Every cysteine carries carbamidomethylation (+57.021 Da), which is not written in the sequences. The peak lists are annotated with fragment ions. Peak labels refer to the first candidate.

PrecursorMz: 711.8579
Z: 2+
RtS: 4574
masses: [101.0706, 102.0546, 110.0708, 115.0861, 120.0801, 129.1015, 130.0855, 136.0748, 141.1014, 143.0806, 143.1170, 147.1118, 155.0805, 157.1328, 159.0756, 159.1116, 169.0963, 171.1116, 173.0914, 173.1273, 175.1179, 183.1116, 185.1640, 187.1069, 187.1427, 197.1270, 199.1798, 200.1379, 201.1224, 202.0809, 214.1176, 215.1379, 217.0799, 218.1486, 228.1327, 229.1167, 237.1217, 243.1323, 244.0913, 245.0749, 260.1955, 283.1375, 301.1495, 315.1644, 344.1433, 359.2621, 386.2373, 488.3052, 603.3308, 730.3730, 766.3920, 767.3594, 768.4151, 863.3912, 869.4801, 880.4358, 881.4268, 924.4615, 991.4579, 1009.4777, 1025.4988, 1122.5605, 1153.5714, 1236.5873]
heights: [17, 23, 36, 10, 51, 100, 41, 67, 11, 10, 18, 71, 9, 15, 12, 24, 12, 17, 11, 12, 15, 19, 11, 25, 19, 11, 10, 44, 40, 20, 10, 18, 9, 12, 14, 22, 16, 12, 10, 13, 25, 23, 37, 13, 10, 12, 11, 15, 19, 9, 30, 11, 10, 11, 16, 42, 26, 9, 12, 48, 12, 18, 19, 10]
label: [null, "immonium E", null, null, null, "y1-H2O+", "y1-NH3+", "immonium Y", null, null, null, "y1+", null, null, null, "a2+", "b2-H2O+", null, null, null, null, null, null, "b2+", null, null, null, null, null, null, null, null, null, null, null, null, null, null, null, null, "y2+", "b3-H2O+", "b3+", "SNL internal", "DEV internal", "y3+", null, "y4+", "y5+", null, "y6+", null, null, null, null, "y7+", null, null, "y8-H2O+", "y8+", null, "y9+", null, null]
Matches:
- VSNLENYDEVLK (confident, 99%)
Modifications: none | Calculated monoisotopic mass: 1421.7038 Da | Matched intensity: 49% | Neutral mass: 1421.701 Da | Residues whose order the peaks leave open: V1-S2

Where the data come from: For digestion, trypsin was used. The instrument in this experiment was Q Exactive Plus; ions were fragmented by HCD.